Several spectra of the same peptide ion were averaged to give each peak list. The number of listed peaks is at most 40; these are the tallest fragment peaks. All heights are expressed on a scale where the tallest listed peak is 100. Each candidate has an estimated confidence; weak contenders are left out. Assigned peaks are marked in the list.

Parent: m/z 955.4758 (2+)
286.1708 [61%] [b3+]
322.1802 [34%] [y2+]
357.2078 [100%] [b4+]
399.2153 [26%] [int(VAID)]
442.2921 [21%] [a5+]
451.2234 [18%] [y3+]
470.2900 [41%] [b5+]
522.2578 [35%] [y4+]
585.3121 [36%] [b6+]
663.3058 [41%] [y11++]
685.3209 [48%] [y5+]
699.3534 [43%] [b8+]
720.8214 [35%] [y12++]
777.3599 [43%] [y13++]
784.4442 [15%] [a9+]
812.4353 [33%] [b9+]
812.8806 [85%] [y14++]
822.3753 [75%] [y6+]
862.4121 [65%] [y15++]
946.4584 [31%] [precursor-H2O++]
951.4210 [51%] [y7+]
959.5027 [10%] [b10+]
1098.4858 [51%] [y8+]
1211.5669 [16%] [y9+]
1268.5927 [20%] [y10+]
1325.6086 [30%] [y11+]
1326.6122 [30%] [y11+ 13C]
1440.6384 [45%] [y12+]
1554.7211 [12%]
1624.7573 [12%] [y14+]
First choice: SVVAIDGGLFEHYAEFR
Est. probability: 0.99
Also possible: none
Elemental formula: C88H128N22O26; Calculated mass: 1908.9370 Da; Bonds covered: 14 of 16

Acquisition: This one is from Zea mays. Fragmented using CID.